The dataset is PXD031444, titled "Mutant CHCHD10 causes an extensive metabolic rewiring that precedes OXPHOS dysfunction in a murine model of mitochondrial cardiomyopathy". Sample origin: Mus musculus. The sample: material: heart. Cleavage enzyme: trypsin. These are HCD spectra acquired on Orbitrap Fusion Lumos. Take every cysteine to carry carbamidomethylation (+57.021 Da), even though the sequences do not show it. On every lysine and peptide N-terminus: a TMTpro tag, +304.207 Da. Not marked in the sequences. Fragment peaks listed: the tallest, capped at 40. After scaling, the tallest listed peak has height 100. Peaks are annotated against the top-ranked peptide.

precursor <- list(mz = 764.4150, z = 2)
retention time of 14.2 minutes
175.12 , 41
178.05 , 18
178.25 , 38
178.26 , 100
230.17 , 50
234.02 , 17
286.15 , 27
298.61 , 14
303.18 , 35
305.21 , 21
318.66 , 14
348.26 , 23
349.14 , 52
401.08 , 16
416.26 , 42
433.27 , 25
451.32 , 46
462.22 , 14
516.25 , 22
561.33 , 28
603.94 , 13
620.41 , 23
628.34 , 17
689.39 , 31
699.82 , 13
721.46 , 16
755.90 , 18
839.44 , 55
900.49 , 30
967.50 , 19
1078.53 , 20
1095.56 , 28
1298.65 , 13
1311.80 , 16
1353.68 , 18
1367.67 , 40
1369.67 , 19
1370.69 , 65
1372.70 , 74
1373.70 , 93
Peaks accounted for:
y1 175.12
y2 303.18
y5 628.34
y7 839.44
y8 967.50
y9 1095.56
b1 433.27
b2 561.33
b3 689.39
b5 900.49
y2-NH3 286.15
y9-NH3 1078.53
p-NH3++ 755.90
tag ion 305.21
Top hit: QQQPNPVEQR
Estimated confidence: confident
Monoisotopic mass: 1526.8126 Da
Precursor mass error: +1.9 ppm
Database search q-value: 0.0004
Species: Mus musculus
Stretches of unproven order: P4-N5, P6-E8